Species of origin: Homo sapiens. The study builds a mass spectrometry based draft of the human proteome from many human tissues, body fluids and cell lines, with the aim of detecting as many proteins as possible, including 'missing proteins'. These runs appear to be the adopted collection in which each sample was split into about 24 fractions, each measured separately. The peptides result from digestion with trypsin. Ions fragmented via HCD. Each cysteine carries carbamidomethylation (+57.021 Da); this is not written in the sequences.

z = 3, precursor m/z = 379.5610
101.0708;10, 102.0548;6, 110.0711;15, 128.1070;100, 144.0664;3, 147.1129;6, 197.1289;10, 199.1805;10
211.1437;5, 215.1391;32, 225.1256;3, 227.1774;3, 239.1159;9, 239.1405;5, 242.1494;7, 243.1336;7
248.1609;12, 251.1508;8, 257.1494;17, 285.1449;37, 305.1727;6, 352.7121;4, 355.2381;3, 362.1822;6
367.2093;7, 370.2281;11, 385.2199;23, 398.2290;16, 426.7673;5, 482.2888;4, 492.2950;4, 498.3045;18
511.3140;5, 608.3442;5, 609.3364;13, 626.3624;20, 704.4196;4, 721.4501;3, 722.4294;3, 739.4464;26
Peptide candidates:
1) [+42.0106]-LEILQIHTK, 0.99
Molecular formula: C52H89N13O15 | Mass error: +0.9 ppm | Intensity explained: 90% | Protein's organism: Homo sapiens | Stretches of unproven order: L1-E2
Peaks accounted for:
101.07 → Q immonium
102.05 → E immonium
110.07 → H immonium
128.11 → a(1)
147.11 → y(1)
199.18 → IL-CO internal
215.14 → EI-CO internal
225.13 → EI-H2O internal
227.18 → IL internal
239.12 → HT internal
242.15 → LQ internal
243.13 → EI internal
248.16 → y(2)
251.15 → IH internal
257.15 → a(2)
285.14 → b(2)
305.17 → y(5)-NH3++
367.21 → y(3)-H2O
370.23 → y(6)++
385.22 → y(3)
398.23 → b(3)
426.77 → y(7)++
482.29 → y(8)-H2O++
492.30 → LQIH internal
498.30 → y(4)
511.31 → b(4)
609.34 → y(5)-NH3
626.36 → y(5)
739.45 → y(6)